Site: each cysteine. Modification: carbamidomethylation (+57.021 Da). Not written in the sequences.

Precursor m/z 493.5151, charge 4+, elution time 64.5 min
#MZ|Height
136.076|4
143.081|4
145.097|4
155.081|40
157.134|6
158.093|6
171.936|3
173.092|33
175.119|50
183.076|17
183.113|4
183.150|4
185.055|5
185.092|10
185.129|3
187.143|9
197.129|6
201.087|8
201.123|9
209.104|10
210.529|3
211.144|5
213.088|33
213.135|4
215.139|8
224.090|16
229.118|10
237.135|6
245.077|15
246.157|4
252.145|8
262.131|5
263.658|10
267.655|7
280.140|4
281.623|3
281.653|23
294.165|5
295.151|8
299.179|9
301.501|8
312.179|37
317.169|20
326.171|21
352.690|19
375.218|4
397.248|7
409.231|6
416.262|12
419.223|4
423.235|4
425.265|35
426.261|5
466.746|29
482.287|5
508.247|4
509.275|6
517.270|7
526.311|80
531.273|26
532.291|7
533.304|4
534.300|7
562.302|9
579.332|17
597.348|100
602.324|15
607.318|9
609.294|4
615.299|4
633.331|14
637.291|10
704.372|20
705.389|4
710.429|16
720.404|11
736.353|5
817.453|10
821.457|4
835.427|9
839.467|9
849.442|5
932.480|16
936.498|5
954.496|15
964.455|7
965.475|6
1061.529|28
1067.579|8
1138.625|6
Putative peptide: EAPDLVHAAIDEIATLHR
Chance of being right: 0.99
Formula: C86H139N25O28
Error: +4.6 ppm
Bonds covered: 11 of 17
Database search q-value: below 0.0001
From protein: Amidohydrolase (OGH68_22810, A0ABY6II03)
Order not shown by the fragments: E1-A2, P3-A8
Identified fragments: y5 (597.348) | y4 (526.311) | y1 (175.119) | y2 (312.179) | y3 (425.265) | a2 (173.092) | internal-PD (213.088) | internal-PDL (326.171) | y5-H2O (579.332) | b2-H2O (183.076) | y6 (710.429) | internal-DE (245.077) | y8 (954.496) | internal-PD-CO (185.092) | internal-HA (209.104) | y4++ (263.658) | internal-DL (229.118) | internal-TL-CO (187.143) | b6-H2O (607.318) | y5++ (299.179) | internal-DL-CO (201.123) | internal-PDLVH (562.302) | y7 (839.467) | y2-NH3 (295.151) | b2 (201.087) | y9 (1067.579) | internal-TL (215.139) | y9++ (534.300) | internal-TL-H2O (197.129) | y1-NH3 (158.093) | internal-AI-CO (157.134) | y10 (1138.625) | internal-VH (237.135) | b10++ (509.275) | y8-H2O (936.498) | internal-HAA (280.140) | y7-H2O (821.457) | internal-AA (143.081) | internal-ATLH (423.235) | y3++ (213.135) | b5-H2O (508.247) | internal-AI (185.129)

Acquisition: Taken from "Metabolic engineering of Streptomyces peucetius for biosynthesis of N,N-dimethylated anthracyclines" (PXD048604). The sample derives from Streptomyces peucetius subsp. caesius. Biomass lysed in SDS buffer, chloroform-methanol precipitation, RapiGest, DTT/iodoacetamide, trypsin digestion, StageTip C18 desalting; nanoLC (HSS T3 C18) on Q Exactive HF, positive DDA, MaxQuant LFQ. Peptides were produced with trypsin as the protease. MS2 spectra: HCD, acquired on Q Exactive HF.